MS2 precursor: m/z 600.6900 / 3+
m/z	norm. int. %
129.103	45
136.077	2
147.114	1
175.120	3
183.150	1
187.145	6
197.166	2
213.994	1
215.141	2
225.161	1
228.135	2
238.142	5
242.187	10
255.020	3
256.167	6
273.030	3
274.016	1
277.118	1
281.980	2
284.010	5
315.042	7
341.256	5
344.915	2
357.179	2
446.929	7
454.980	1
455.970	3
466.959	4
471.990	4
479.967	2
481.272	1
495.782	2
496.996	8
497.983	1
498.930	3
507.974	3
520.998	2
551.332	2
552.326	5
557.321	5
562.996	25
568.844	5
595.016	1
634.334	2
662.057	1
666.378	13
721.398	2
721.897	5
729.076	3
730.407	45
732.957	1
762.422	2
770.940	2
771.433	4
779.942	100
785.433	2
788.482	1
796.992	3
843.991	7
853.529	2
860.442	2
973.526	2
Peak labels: 175.12 (y1), 225.16 (b2-NH3), 228.14 (internal VQ), 242.19 (b2), 341.26 (b3), 357.18 (internal VQE), 495.78 (y8++), 552.33 (y9++), 563.00 (y14+++), 595.02 (p-NH3+++), 634.33 (y5), 666.38 (y11++), 721.40 (y12-H2O++), 721.90 (y12-NH3++), 730.41 (y12++), 770.94 (y13-H2O++), 771.43 (y13-NH3++), 779.94 (y13++), 843.99 (y14++), 860.44 (y7-NH3), 973.53 (y8-NH3)
Candidate sequences:
1. IKVQEVILSRWVSSR (near certain, 99%)
Chemical formula: C81H138N24O22; Theoretical neutral mass: 1799.0418 Da; Explained intensity: 60%; Bonds covered: 8 of 14; Protein's organism: Homo sapiens; Neutral mass: 1799.048 Da

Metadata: Species sampled: Homo sapiens. Digestion was done with trypsin. The spectra were recorded with HCD fragmentation.